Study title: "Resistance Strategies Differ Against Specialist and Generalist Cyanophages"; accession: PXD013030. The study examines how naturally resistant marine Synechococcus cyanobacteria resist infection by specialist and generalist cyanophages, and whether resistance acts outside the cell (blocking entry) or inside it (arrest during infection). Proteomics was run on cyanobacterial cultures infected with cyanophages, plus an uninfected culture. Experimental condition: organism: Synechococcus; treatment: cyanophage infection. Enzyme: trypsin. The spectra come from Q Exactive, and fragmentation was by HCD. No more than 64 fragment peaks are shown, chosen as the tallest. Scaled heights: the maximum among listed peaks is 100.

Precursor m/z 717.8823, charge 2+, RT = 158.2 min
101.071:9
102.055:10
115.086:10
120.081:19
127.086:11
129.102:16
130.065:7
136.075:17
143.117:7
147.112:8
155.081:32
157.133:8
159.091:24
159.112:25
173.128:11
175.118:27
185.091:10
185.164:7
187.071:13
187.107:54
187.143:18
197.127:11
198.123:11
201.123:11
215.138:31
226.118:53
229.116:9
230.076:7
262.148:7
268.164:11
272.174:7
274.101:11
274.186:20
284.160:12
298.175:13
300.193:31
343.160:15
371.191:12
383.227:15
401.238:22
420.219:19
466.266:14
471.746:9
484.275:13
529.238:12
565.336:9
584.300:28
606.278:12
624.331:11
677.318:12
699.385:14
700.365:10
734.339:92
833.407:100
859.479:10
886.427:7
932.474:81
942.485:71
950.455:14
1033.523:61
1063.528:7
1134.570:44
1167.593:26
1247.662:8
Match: SVITTVVGAADSASR at M+1
Confidence: very likely
Chemical formula: C59H104N18O23
Calculated mass: 1432.7522 Da
Bonds covered: 11 of 14
Order taken from the database: S1-V2, A10-D11, S12-A13
Fragment ions:
m/z 159.112: a2
m/z 173.128: internal-TV-28
m/z 175.118: y1
m/z 187.071: internal-AD
m/z 187.107: b2
m/z 187.143: internal-IT-28
m/z 197.127: internal-IT-18
m/z 201.123: internal-TV
m/z 215.138: internal-IT
m/z 262.148: y2
m/z 274.101: internal-ADS
m/z 300.193: b3
m/z 383.227: b4-18
m/z 401.238: b4
m/z 420.219: y4
m/z 484.275: b5-18
m/z 606.278: y6
m/z 624.331: y13^2
m/z 677.318: y7
m/z 734.339: y8
m/z 833.407: y9
m/z 932.474: y10
m/z 1033.523: y11
m/z 1134.570: y12
m/z 1247.662: y13